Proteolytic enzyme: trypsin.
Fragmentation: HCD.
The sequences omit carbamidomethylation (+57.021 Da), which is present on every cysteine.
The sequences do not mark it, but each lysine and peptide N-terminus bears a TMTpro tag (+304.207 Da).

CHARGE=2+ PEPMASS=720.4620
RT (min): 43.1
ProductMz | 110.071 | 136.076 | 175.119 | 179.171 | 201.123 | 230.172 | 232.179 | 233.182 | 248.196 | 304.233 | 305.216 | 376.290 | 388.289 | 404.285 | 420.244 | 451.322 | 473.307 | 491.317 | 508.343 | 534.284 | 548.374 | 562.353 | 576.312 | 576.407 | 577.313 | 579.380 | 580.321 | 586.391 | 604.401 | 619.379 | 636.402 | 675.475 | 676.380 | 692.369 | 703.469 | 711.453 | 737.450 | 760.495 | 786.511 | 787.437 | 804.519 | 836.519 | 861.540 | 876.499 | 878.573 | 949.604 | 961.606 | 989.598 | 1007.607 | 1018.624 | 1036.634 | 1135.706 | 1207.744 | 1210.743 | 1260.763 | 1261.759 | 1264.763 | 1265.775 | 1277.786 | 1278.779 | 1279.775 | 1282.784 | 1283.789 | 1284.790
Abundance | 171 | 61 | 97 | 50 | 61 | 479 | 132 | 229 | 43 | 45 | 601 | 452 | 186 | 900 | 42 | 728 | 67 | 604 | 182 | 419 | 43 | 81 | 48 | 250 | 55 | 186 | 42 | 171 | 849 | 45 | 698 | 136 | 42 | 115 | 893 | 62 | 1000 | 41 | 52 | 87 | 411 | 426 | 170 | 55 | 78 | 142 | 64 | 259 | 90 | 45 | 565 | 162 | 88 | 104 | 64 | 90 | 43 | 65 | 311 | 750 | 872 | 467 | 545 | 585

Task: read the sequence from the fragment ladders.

The 2+ precursor at m/z 720.4620 corresponds to a neutral mass of 1438.909 Da.

Stepping through the y ions from the C-terminus, beginning from water plus a proton (19.018):
y1 451.322: +432.304 = K(+304.21)
y2 579.380: +128.058 = Q
y3 636.402: +57.022 = G
y4 737.450: +101.048 = T
y5 836.519: +99.069 = V
y6 949.604: +113.085 = L/I
y7 1036.634: +87.030 = S
MH+ - last y ion: 403.28 = V with the terminal +304.21

The b ions, taken from the N-terminus, build up from a proton (1.007):
b1 404.285: +403.278 = V with the terminal +304.21
b2 491.317: +87.032 = S
b3 604.401: +113.084 = L/I
b4 703.469: +99.068 = V
b5 804.519: +101.050 = T
b6 861.540: +57.021 = G
b7 989.598: +128.058 = Q
From the last b ion to the whole peptide (MH+ - H2O): 432.31 = K(+304.21)

VSLVTGQK is the matched peptide, and its calculated mass is 1438.900 Da. The steps do not tell L from I, so the letters chosen there are not shown by the ladders.

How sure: 99%
Fragment annotation:
201.123 int(SL)
305.216 whole tag
376.290 a(1)
404.285 b(1)
451.322 y(1)
473.307 b(2)-H2O
491.317 b(2)
562.353 y(2)-NH3
576.407 a(3)
579.380 y(2)
586.391 b(3)-H2O
604.401 b(3)
619.379 y(3)-NH3
636.402 y(3)
675.475 a(4)
703.469 b(4)
711.453 p-H2O++
737.450 y(4)
786.511 b(5)-H2O
804.519 b(5)
836.519 y(5)
861.540 b(6)
949.604 y(6)
961.606 a(7)
989.598 b(7)
1018.624 y(7)-H2O
1036.634 y(7)